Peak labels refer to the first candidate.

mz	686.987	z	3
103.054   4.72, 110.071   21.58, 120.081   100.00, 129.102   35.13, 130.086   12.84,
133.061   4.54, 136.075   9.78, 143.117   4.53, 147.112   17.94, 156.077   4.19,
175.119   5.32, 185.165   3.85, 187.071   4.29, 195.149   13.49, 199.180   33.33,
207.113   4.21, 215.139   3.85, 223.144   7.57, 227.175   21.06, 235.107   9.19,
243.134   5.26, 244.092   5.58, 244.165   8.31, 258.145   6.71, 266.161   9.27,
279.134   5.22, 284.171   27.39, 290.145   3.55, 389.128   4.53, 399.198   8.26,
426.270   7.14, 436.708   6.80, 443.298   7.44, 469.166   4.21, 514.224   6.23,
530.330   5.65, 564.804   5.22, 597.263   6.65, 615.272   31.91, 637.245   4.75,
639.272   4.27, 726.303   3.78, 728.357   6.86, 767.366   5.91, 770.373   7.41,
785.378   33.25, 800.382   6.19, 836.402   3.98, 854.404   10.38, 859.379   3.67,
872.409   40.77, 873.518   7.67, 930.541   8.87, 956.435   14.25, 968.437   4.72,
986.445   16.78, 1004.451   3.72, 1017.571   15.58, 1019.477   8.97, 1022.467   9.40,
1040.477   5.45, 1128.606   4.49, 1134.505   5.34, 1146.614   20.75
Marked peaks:
120.081 → imm(F)
872.409 → y8
129.102 → y1-H2O
785.378 → y7
615.272 → y5
284.171 → y2
110.071 → imm(H)
147.112 → y1
130.086 → y1-NH3
1022.467 → b8-H2O
266.161 → y2-H2O
235.107 → int FS
1019.477 → y9
399.198 → y3
728.357 → y6
436.708 → y8++
258.145 → int SGI
597.263 → y5-H2O
514.224 → y4
767.366 → y7-H2O
1040.477 → b8
1134.505 → y10
389.128 → int SDAD
187.071 → int DA
469.166 → int TDDH
207.113 → int FS-CO
836.402 → b6-H2O
215.139 → int IT
Putative peptide: K(hex)IFTSDADFSGITDDHK
Confidence in the match: 30%
Alternatives: other - 70%
Measured neutral mass: 2057.939 Da

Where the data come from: Proteolysis was carried out with trypsin. Run on Q Exactive HF-X.